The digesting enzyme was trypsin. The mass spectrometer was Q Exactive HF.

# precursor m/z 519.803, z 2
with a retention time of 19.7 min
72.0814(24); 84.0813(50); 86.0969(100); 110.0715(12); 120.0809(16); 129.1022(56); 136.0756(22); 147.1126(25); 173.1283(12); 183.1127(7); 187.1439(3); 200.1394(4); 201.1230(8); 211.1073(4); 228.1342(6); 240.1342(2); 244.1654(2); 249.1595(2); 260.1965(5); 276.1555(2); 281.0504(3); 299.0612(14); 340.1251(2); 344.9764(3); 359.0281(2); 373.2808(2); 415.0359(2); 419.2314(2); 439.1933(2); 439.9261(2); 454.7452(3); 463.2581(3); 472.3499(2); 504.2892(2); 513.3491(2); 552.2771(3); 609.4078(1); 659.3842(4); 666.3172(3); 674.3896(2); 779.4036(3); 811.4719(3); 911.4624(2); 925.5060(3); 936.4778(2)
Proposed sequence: INSDHVLLK
Conf.: 75%
Alternative assignments: LNSDHVLLK (25%)
The sequence fits with Ile and with Leu.
Matched peaks, assuming the first:
- 72.0814: imm(V)
- 84.0813: imm(K-NH3)
- 86.0969: imm(L/I)
- 110.0715: imm(H)
- 129.1022: y1-H2O
- 147.1126: y1
- 200.1394: a2
- 211.1073: b2-NH3
- 228.1342: b2
- 260.1965: y2
- 340.1251: SDH internal
- 373.2808: y3
- 439.1933: SDHV internal
- 454.7452: y8-NH3^2
- 463.2581: y8^2
- 472.3499: y4
- 609.4078: y5
- 666.3172: b6
- 779.4036: b7
- 811.4719: y7
- 925.5060: y8